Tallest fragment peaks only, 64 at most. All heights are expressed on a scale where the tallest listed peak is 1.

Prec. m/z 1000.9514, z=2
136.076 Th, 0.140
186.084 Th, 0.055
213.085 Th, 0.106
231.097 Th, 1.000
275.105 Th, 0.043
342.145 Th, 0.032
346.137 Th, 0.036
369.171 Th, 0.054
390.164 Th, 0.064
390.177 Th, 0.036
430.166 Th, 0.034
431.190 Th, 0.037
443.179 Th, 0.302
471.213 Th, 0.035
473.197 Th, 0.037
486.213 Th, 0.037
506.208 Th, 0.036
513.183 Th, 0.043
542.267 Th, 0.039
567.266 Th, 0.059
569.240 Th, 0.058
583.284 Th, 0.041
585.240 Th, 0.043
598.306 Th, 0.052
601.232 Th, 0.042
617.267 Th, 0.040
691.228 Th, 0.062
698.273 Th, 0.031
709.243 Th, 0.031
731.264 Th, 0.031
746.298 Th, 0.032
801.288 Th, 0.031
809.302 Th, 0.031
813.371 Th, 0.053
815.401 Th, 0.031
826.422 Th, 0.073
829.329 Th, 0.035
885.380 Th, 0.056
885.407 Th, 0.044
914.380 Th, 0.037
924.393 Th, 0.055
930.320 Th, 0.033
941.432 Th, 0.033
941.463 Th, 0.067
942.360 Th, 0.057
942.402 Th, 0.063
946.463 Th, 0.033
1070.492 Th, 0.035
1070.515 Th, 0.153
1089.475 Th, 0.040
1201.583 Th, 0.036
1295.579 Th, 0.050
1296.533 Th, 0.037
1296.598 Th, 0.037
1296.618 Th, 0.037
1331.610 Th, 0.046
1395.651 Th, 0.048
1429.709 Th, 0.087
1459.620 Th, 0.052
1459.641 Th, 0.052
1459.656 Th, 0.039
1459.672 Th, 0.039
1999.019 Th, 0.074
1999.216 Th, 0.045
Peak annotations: 231.097 (y2), 346.137 (y3), 443.179 (y4), 542.267 (y5), 598.306 (b5), 826.422 (b7), 941.432 (b8), 471.213 (b8++), 1070.492 (b9), 1296.598 (b11), 1459.641 (b12), 213.085 (y2-H2O), 924.393 (b8-NH3), 390.177 (internal-PEY), 473.197 (internal-LDDE), 136.076 (Y immonium)
Candidate: KPEGWLDDEPEYVPDPD
P(correct): 99%
Other candidates: none
Mods: none
Elemental formula: C90H125N19O33
Mass error: +9.8 ppm
Intensity explained: 48%
Neutral mass: 1999.888 Da

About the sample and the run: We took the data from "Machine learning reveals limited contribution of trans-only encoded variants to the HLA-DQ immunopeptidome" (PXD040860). Sample: Homo sapiens. The sample: run type: fraction series; strain: IHW09023; material: HLA-homozygous B lymphoblastoid cells; medium: RPMI with 15% fetal bovine serum and sodium pyruvate; extract: HLA-DQ-bound peptides (SPVL3 antibody affinity eluate); fraction: RP-HPLC fraction 22. Protease digestion: not performed. Instrument = TripleTOF 5600.